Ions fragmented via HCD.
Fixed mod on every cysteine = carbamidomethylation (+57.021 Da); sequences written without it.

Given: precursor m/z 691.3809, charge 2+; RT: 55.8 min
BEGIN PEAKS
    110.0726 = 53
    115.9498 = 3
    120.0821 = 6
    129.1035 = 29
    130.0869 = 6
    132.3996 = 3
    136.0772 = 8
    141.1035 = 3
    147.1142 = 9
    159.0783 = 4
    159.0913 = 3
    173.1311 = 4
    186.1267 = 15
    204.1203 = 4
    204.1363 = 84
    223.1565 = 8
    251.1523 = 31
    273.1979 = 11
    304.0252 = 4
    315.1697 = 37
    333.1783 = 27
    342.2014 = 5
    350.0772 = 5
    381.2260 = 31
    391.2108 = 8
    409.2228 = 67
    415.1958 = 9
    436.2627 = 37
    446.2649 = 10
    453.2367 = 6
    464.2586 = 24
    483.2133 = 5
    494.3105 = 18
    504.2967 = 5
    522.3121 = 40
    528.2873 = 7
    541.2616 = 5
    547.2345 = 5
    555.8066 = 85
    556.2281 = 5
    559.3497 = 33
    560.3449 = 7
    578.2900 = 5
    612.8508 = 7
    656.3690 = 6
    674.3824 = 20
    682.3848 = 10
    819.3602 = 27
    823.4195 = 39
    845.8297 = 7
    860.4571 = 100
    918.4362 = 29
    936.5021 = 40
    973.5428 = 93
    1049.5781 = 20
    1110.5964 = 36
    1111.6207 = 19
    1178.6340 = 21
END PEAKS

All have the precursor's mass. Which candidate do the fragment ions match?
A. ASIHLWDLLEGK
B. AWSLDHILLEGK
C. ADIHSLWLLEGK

The peptide is ASIHLWDLLEGK (A). The counts of b and y ions that match are 17 for A, 9 for B and 9 for C.

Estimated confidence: 0.99
Matched peaks: {"860.4571": "y7", "973.5428": "y8", "555.8066": "y9^2", "204.1363": "y2", "409.2228": "b4", "110.0726": "imm. H", "522.3121": "b5", "936.5021": "b8", "823.4195": "b7", "315.1697": "y3-18", "1110.5964": "y9", "559.3497": "y5", "251.1523": "int(IH)", "381.2260": "a4", "129.1035": "y1-18", "333.1783": "y3", "1178.6340": "b10", "1049.5781": "b9", "674.3824": "y6", "494.3105": "a5", "186.1267": "y2-18", "682.3848": "precursor-18^2", "446.2649": "y4", "147.1142": "y1", "391.2108": "b4-18", "223.1565": "int(IH-28)", "528.2873": "int(LWDL)", "656.3690": "y6-18", "130.0869": "y1-17", "504.2967": "b5-18", "159.0783": "b2", "159.0913": "imm. W"}